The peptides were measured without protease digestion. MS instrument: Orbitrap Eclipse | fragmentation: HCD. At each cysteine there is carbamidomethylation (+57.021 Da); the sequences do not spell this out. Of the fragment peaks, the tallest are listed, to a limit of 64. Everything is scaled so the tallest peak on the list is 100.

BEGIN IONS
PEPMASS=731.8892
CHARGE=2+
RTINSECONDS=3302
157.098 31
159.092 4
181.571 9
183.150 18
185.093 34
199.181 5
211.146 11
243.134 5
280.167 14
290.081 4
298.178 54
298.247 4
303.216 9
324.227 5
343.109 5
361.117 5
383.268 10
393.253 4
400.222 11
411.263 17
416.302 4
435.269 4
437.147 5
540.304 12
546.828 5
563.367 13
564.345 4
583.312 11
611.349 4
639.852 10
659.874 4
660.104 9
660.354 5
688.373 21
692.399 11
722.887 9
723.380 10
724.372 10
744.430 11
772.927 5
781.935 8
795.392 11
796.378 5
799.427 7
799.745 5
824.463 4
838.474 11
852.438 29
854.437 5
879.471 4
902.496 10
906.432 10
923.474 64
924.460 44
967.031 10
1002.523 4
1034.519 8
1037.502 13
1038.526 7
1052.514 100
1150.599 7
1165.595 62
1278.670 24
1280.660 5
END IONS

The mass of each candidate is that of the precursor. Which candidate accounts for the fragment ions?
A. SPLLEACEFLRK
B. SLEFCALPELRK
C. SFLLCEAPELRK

A, SPLLEACEFLRK.

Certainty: 99%
Fragment annotation: a2 = 157.098, internal PL-CO = 183.150, b2 = 185.093, internal PL = 211.146, internal LE = 243.134, b3-H2O = 280.167, internal CE = 290.081, b3 = 298.178, y2 = 303.216, internal PLL = 324.227, internal EAC-H2O = 343.109, internal EAC = 361.117, a4 = 383.268, b4-H2O = 393.253, b4 = 411.263, y3 = 416.302, internal CEF = 437.147, b5 = 540.304, y4 = 563.367, y9++ = 583.312, b6 = 611.349, y10++ = 639.852, y11++ = 688.373, y5 = 692.399, precursor-H2O++ = 722.887, precursor-NH3++ = 723.380, y6 = 852.438, y7-NH3 = 906.432, y7 = 923.474, y8-H2O = 1034.519, y8 = 1052.514, y9 = 1165.595, y10 = 1278.670